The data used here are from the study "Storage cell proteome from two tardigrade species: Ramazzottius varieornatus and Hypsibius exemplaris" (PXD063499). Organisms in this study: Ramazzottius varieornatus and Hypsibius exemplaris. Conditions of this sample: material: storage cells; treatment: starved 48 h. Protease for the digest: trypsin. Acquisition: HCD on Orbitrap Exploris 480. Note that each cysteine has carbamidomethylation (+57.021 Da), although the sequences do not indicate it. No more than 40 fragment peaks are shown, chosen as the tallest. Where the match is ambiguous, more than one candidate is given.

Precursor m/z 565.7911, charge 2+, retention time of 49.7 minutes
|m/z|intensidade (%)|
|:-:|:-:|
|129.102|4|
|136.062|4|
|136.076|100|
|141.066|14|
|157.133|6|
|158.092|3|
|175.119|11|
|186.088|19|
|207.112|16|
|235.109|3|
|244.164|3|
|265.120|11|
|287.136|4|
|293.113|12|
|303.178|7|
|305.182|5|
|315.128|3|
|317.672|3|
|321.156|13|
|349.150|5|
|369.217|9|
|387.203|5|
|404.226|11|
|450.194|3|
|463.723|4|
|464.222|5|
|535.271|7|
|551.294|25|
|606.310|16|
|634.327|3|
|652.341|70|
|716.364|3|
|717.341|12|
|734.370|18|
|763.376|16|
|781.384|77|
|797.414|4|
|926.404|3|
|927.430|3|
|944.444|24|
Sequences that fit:
1. [-17.0265]-QTAIQATESAK [0.90]
Calculated monoisotopic mass: 1129.5615 Da | Intensity explained: 11% | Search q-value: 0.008 | Source protein: LEA5 (RvY_18026-1, A0A1D1W653)
Peak identities: y3 = 305.182; y5 = 535.271; y6 = 606.310; y7 = 734.370; y1-H2O = 129.102; y7-H2O = 716.364; y7-NH3 = 717.341
Probably co-isolated: GGAYETFTQR, 2+, precursor 565.27. Ions: y1 = 175.119; b3 = 186.088; y2 = 303.178; b4 = 349.150; y3 = 404.226; y4 = 551.294; y5 = 652.341; y6 = 781.384; y7 = 944.444